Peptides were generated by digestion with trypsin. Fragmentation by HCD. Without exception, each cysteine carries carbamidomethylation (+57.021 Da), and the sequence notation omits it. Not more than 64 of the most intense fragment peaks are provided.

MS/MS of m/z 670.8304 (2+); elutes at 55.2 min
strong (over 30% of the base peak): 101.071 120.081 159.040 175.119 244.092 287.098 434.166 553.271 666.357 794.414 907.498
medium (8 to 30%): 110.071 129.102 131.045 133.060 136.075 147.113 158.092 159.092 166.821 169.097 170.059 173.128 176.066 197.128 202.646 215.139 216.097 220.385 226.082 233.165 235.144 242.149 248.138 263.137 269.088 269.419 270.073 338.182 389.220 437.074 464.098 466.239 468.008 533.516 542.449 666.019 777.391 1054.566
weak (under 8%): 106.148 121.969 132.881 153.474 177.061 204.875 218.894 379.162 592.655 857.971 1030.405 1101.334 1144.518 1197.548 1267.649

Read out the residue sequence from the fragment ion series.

The precursor ion at m/z 670.8304 carries charge 2+, so its neutral mass is 1339.646 Da.

y series, C-terminal residue first, counted from water plus a proton (19.018):
y1 175.119: +156.101 = R
y2 338.182: +163.063 = Y
y3 466.239: +128.057 = Q
y4 553.271: +87.032 = S
y5 666.357: +113.086 = L/I
y6 794.414: +128.057 = Q
y7 907.498: +113.084 = L/I
y8 1054.566: +147.068 = F
MH+ minus the last y ion: 286.09 = a stretch that the mass alone does not identify

The b series is read from the N-terminus and starts from a proton (1.007):
b1 159.040: +158.033 = D with the terminal +43.01
b2 287.098: +128.058 = Q
b3 434.166: +147.068 = F

Record: peptide (+43.01)-DQFLQLSQYR, matched; mass 1339.652 Da, calculated. The ladders do not distinguish L from I.

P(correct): 0.99
Peaks accounted for:
175.12	y1
338.18	y2
466.24	y3
553.27	y4
666.36	y5
794.41	y6
907.50	y7
1054.57	y8
159.04	b1
287.10	b2
434.17	b3
158.09	y1-NH3
777.39	y6-NH3
269.09	b2-H2O
270.07	b2-NH3
131.05	a1
216.10	int SQ
242.15	int LQ
379.16	int SQY
389.22	int QFL
101.07	imm. Q
120.08	imm. F
136.08	imm. Y